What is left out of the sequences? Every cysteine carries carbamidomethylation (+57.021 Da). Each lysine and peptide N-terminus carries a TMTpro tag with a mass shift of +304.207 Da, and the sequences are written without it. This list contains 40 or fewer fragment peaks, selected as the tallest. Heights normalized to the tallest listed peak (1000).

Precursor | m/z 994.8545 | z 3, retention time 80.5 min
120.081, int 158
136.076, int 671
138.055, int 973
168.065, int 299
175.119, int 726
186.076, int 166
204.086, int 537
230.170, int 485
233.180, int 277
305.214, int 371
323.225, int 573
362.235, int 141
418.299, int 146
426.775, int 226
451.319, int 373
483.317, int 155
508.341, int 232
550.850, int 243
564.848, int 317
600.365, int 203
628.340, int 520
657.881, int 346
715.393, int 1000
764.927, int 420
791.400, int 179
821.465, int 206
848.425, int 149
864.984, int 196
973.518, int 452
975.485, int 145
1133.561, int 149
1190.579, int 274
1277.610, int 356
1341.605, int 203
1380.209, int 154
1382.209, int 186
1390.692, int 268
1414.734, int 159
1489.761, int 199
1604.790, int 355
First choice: KDLYAN(deam)N(deam)VLSGGTTM(ox)YPGIADR
Estimated probability: 90%
Runners-up: -
Monoisotopic mass: 2981.5301 Da; Matched intensity: 60%; Backbone bonds with an ion: 12 of 21; Residues the ladder does not order: K1-D2, G11-M15, P17-D21
Assignments:
b7^2: 715.393
y1: 175.119
immonium Y: 136.076
y6: 628.340
precursor-CH4SO^3: 973.518
b8^2: 764.927
cleaved tag: 305.214
y13-CH4SO: 1277.610
y16-CH4SO: 1604.790
b6^2: 657.881
b4^2: 564.848
y12-CH4SO: 1190.579
y14-CH4SO: 1390.692
b2^2: 426.775
b9^2: 821.465
b5^2: 600.365
y13: 1341.605
y15-CH4SO: 1489.761
b10^2: 864.984
y7: 791.400
b3^2: 483.317
y11-CH4SO: 1133.561
y9-CH4SO: 975.485

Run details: Organism(s): Homo sapiens. Proteins were digested with trypsin. Fragment spectra were generated by HCD and measured on Orbitrap Exploris 480.